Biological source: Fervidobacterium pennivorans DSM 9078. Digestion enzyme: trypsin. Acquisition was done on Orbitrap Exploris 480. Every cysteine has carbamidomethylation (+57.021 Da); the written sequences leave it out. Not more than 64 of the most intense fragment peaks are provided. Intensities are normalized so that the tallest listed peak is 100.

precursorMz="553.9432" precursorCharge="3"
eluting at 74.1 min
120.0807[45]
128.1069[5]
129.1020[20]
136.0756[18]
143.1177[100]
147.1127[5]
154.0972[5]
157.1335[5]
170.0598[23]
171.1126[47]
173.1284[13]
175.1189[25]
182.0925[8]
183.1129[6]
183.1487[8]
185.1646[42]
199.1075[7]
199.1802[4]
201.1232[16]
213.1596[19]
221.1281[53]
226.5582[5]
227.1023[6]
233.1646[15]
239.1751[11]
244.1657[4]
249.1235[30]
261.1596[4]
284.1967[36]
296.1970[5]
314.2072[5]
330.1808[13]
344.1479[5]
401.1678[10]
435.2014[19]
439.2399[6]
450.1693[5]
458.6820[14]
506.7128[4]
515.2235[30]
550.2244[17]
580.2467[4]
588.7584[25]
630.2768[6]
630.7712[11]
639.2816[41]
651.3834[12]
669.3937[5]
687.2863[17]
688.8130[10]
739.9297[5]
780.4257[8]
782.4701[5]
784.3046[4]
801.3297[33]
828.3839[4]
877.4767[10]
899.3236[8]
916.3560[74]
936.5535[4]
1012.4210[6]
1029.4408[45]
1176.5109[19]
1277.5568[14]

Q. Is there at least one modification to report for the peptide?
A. No, there is none to report.

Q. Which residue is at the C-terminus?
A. Arginine, i.e. R.

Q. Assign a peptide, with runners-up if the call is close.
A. GLLVTFIDNHDMER 0.99

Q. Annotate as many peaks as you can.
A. 143.1177 (a2), 916.3560 (y7), 221.1281 (TF-CO internal), 171.1126 (b2), 120.0807 (imm F), 1029.4408 (y8), 185.1646 (LV-CO internal), 639.2816 (y10++), 284.1967 (b3), 801.3297 (y6), 515.2235 (y8++), 249.1235 (TF internal), 175.1189 (y1), 588.7584 (y9++), 435.2014 (y3), 213.1596 (LV internal), 1176.5109 (y9), 550.2244 (y4), 687.2863 (y5), 201.1232 (VT internal), 233.1646 (FI-CO internal), 1277.5568 (y10), 458.6820 (y7++), 173.1284 (VT-CO internal), 630.7712 (y10-NH3++), 688.8130 (y11++), 401.1678 (y6++), 899.3236 (y7-NH3), 630.2768 (y10-H2O++), 183.1129 (VT-H2O internal), 1012.4210 (y8-NH3), 314.2072 (LVT internal), 344.1479 (y5++), 296.1970 (LVT-H2O internal), 450.1693 (y7-NH3++), 580.2467 (y9-NH3++), 261.1596 (FI internal), 784.3046 (y6-NH3), 506.7128 (y8-NH3++)
Further peaks fit a co-eluting peptide: ALGKELGLPESILYR, charge 3, m/z 553.65; its peaks: 651.3834 (y5), 669.3937 (b7), 780.4257 (y6), 877.4767 (y7)